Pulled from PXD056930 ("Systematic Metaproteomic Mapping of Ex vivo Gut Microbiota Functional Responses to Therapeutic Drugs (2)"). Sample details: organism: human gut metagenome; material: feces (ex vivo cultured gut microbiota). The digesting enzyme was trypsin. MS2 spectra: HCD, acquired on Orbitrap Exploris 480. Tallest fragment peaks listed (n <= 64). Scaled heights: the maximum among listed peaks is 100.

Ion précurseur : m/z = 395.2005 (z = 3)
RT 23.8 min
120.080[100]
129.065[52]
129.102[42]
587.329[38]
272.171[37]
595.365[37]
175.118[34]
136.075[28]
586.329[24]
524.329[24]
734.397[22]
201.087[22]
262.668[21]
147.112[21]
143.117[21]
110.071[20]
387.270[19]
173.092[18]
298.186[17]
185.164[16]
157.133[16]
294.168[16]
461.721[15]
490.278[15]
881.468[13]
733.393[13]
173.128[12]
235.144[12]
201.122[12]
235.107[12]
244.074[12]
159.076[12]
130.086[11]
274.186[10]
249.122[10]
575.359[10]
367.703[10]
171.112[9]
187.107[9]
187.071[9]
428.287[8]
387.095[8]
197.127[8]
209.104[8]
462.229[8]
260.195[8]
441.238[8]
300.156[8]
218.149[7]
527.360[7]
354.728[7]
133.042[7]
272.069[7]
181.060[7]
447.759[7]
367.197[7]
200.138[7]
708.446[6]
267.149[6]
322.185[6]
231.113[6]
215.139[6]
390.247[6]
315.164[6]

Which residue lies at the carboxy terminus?
Arginine, written R.

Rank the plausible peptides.
EC[Carbamidomethyl]DAIAHIVR, probability 99%

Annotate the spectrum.
175.118 is y1, 274.186 is y2, 387.270 is y3, 524.329 is y4, 262.668 is y4(2+), 595.365 is y5, 298.186 is y5(2+), 708.446 is y6, 354.728 is y6(2+), 390.247 is y7(2+), 447.759 is y8(2+), 272.069 is b2-H2O, 387.095 is b3-H2O, 300.156 is internal DAI, 322.185 is internal IAH, 110.071 is imm H, 133.042 is imm C(cam)

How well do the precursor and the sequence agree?
The expected m/z is 395.2011, making the error -1.6 ppm.

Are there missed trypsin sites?
Count: 0.

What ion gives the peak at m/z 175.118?
The signal at m/z 175.118 is annotated y1: the last residue (R), charge 1+.